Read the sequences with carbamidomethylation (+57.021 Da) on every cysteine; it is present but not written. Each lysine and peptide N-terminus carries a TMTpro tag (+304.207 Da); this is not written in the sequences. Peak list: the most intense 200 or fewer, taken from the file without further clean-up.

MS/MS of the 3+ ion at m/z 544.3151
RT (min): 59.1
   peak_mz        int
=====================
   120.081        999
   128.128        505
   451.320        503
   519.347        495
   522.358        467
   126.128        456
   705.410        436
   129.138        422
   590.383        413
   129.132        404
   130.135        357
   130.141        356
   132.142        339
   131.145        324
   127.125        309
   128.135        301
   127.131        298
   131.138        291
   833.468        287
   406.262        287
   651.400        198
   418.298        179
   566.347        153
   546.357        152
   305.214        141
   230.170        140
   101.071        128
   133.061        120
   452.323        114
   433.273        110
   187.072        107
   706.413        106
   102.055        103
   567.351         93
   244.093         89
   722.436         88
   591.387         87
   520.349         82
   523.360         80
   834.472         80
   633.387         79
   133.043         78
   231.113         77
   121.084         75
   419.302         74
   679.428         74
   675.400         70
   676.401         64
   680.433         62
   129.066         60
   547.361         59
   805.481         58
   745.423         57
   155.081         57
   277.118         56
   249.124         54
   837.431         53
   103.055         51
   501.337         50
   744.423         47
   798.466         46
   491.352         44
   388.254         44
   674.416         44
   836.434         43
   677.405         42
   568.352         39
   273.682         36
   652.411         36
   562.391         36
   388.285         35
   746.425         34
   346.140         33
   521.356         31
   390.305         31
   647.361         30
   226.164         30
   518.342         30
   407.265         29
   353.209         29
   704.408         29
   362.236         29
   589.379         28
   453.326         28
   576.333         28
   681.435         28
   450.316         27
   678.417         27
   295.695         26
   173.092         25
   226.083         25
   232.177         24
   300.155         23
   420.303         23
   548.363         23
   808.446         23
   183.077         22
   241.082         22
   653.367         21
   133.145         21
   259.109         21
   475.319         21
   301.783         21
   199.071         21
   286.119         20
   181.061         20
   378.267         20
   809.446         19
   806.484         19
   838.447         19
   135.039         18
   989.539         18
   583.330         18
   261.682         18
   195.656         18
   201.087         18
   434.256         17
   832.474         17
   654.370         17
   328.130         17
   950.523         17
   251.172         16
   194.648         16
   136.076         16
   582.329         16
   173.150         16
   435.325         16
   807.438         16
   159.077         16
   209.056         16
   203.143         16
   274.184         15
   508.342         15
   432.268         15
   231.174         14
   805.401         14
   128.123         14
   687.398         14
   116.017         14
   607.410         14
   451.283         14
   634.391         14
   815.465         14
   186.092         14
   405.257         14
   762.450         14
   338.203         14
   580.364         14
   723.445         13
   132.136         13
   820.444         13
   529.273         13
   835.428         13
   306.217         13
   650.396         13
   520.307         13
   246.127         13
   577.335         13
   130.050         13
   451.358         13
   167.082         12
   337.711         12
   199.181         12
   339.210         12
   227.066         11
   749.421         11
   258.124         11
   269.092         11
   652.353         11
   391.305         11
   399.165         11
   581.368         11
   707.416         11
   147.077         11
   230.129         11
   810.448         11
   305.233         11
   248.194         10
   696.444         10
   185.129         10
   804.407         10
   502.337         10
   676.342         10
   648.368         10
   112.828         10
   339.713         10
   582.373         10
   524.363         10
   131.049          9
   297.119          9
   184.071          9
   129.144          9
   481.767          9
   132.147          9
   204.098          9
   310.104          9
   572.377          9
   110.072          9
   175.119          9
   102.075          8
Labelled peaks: {"451.320": "y1 +K", "226.164": "y1(2+)", "522.358": "y2 +A", "261.682": "y2(2+)", "651.400": "y3 +E", "798.466": "y4 +F", "406.262": "b1 +T", "519.347": "b2 +L", "590.383": "b3 +A", "705.410": "b4 +D", "833.468": "b5 +Q", "633.387": "y3-H2O", "501.337": "b2-H2O", "572.377": "b3-H2O", "687.398": "b4-H2O", "815.465": "b5-H2O", "378.267": "a1", "491.352": "a2", "562.391": "a3", "159.077": "internal-AD-CO", "173.092": "internal-EA-CO", "183.077": "internal-EA-H2O", "185.129": "internal-LA", "187.072": "internal-AD", "201.087": "internal-EA", "244.093": "internal-DQ", "249.124": "internal-FE-CO", "259.109": "internal-FE-H2O", "277.118": "internal-FE", "300.155": "internal-LAD", "101.071": "Q immonium", "102.055": "E immonium", "120.081": "F immonium", "305.214": "whole tag", "126.128": "tag reporter", "127.125": "tag reporter", "127.131": "tag reporter", "128.123": "tag reporter", "128.128": "tag reporter", "128.135": "tag reporter", "129.132": "tag reporter", "129.138": "tag reporter", "129.144": "tag reporter", "130.135": "tag reporter", "130.141": "tag reporter", "131.138": "tag reporter", "131.145": "tag reporter", "132.136": "tag reporter", "132.142": "tag reporter", "132.147": "tag reporter", "133.145": "tag reporter", "102.075": "Q immonium+i", "121.084": "F immonium+i", "306.217": "whole tag+i", "407.265": "b1+i", "452.323": "y1+i", "453.326": "y1+2i", "502.337": "b2-H2O+i", "520.349": "b2+i", "521.356": "b2+2i", "523.360": "y2+i", "524.363": "y2+2i", "591.387": "b3+i", "634.391": "y3-H2O+i", "706.413": "b4+i", "707.416": "b4+2i", "834.472": "b5+i"}
Best match: TLADQFEAK (secure)
Mods: only the fixed ones
Molecular formula: C61[13C]14H121N13[15N]4O22
Theoretical neutral mass: 1629.9223 Da
Mass error: +0.7 ppm
Explained intensity: 73%
Cleavages seen: 8 of 8
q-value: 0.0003
Observed mass: 1629.923 Da
Order not shown by the fragments: none

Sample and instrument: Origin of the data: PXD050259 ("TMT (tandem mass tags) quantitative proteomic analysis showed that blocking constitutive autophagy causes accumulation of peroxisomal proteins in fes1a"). The sample is from Arabidopsis thaliana. Nine-day-old seedlings were lysed in SDT buffer, digested with trypsin by FASP, and 100 µg peptides per sample were TMT-labelled. The pooled peptides were fractionated and analysed by LC-MS/MS on a Q Exactive HF. Experimental condition: material: seedlings; medium: MS solid medium. The digestion used trypsin. Data were collected with HCD fragmentation on Q Exactive HF.